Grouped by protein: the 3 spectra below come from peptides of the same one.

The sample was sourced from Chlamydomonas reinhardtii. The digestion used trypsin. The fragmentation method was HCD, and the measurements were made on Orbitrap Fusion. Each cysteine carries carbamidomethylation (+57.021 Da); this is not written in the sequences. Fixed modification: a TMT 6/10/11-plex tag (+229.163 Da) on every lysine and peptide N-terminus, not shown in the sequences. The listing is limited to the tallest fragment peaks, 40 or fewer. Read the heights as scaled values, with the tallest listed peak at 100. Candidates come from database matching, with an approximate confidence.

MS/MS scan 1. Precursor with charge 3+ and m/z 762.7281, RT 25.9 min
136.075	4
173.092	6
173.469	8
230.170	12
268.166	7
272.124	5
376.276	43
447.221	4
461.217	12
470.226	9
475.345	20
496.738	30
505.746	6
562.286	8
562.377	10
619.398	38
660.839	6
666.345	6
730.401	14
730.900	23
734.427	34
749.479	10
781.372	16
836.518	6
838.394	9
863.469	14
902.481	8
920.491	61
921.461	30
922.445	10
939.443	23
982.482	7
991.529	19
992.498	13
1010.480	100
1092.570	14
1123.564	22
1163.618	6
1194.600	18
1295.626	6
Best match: WSYDGTALATAGEDGSVK
P(correct): 99%
Fragment assignments:
m/z 136.075: imm. Y
m/z 173.092: int TA
m/z 230.170: tag ion
m/z 376.276: y1
m/z 475.345: y2
m/z 562.377: y3
m/z 619.398: y4
m/z 666.345: b3
m/z 734.427: y5
m/z 781.372: b4
m/z 838.394: b5
m/z 863.469: y6
m/z 902.481: y7-H2O
m/z 920.491: y7
m/z 939.443: b6
m/z 982.482: a7
m/z 991.529: y8
m/z 1010.480: b7
m/z 1092.570: y9
m/z 1123.564: b8
m/z 1163.618: y10
m/z 1194.600: b9

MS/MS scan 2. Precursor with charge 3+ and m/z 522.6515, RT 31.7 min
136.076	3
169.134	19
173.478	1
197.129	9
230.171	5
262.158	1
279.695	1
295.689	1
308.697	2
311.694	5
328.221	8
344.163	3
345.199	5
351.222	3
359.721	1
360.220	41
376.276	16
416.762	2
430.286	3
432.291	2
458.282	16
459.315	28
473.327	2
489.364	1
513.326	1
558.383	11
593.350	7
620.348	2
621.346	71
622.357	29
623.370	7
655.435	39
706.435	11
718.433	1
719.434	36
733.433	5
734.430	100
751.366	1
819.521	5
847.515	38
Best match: DLYLLPVM[Oxidation]K
P(correct): 99%
Fragment assignments:
m/z 136.076: imm. Y
m/z 169.134: int PV-CO
m/z 197.129: int PV
m/z 230.171: tag ion
m/z 262.158: y2 2+
m/z 279.695: y3-CH4SO 2+
m/z 311.694: y3 2+
m/z 328.221: y4-CH4SO 2+
m/z 344.163: int PVM[Oxidation]
m/z 345.199: b1
m/z 360.220: y4 2+
m/z 376.276: y1
m/z 416.762: y5 2+
m/z 430.286: a2
m/z 458.282: b2
m/z 459.315: y2-CH4SO
m/z 558.383: y3-CH4SO
m/z 593.350: a3
m/z 621.346: b3
m/z 655.435: y4-CH4SO
m/z 706.435: a4
m/z 719.434: y4
m/z 734.430: b4
m/z 819.521: a5
m/z 847.515: b5

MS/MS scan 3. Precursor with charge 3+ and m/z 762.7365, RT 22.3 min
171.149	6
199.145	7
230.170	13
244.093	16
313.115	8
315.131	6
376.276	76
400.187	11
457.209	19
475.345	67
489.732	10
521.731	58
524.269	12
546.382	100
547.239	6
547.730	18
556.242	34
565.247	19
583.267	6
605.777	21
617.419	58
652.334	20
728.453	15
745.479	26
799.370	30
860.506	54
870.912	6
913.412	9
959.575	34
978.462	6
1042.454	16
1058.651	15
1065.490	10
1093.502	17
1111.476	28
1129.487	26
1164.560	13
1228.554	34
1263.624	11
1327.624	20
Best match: FM[Oxidation]QM[Oxidation]NESVVVDQAAVK
P(correct): 99%
Fragment assignments:
m/z 171.149: int VV-CO
m/z 199.145: int VV
m/z 230.170: tag ion
m/z 244.093: int NE
m/z 315.131: int DQA
m/z 376.276: y1
m/z 475.345: y2
m/z 524.269: b2
m/z 546.382: y3
m/z 617.419: y4
m/z 652.334: b3
m/z 728.453: y5-NH3
m/z 745.479: y5
m/z 799.370: b4
m/z 860.506: y6
m/z 913.412: b5
m/z 959.575: y7
m/z 978.462: b6-CH4SO
m/z 1042.454: b6
m/z 1058.651: y8
m/z 1065.490: b7-CH4SO
m/z 1111.476: b7-H2O
m/z 1129.487: b7
m/z 1164.560: b8-CH4SO
m/z 1228.554: b8
m/z 1263.624: b9-CH4SO
m/z 1327.624: b9

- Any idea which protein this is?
  Intraflagellar transport protein 80 (CHLRE_03g204150v5, A5Z0S9).

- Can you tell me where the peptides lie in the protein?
  WSYDGTALATAGEDGSVK (112-129), DLYLLPVMK (486-494), FMQMNESVVVDQAAVK (730-745).

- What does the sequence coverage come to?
  43 of 765 residues, which is 6%.